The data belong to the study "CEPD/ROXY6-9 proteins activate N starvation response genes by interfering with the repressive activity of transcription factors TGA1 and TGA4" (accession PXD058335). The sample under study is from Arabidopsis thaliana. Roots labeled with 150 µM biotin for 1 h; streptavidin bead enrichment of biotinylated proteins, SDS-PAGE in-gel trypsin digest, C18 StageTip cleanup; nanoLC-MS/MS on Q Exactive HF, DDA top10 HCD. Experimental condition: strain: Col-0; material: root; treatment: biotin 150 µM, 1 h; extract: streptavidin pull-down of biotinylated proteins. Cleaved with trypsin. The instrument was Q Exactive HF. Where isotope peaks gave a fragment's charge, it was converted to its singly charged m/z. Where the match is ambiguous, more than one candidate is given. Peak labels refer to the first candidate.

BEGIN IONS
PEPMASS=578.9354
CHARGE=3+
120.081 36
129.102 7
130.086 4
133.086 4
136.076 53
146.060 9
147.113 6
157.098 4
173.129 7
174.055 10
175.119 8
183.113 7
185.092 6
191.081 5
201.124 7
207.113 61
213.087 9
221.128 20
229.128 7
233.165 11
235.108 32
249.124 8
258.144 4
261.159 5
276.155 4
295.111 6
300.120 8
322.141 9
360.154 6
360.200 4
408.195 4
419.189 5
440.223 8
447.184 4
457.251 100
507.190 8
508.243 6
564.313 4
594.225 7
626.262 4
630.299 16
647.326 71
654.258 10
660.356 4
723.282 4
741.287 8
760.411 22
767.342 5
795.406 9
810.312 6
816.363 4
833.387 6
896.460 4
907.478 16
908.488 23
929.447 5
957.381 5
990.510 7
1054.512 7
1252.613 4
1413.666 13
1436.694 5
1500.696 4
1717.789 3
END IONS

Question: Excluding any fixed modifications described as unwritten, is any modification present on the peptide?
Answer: Yes, it carries oxidation on M7 and oxidation to kynurenine on W10.

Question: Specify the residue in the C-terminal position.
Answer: Arginine, R.

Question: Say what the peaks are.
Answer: 120.081 immonium F, 136.076 immonium Y, 157.098 internal SP-CO, 175.119 y1+, 185.092 internal SP, 207.113 a2+, 213.087 internal PD, 229.128 y4++, 233.165 internal FI-CO, 235.108 b2+, 261.159 internal FI, 295.111 internal FM(+15.99), 300.120 internal SPD, 322.141 b3+, 360.154 internal PDF, 360.200 y3+, 408.195 internal M(+15.99)FI, 419.189 b4+, 440.223 y4-NH3+, 457.251 y4+, 507.190 internal PDFM(+15.99), 630.299 y5-NH3+, 647.326 y5+, 654.258 internal PDFM(+15.99)F, 760.411 y6+, 767.342 internal PDFM(+15.99)FI, 810.312 b7-H2O+, 907.478 y7+, 957.381 b8-H2O+, 990.510 y8-CH4SO+, 1054.512 y8+, 1252.613 y10-CH4SO+, 1413.666 y11+, 1436.694 y12-CH4SO+, 1500.696 y12+

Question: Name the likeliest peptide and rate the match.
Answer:
1. AYSPDFM(+15.99)FIW(+3.99)PNAR	0.90

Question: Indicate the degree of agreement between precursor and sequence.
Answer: Calculated m/z: 578.9363; error: -1.6 ppm.

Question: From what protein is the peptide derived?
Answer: Methylcrotonoyl-CoA carboxylase beta chain, mitochondrial (MCCB, Q9LDD8), residues 480 to 493 (shared; other genes: 2).

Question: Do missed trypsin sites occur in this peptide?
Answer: No missed cleavages.

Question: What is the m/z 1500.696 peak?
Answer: Ion: y12+. m/z: 1500.696. Corresponds to the last 12 residues (SPDFMFIWPNAR), charge 1+.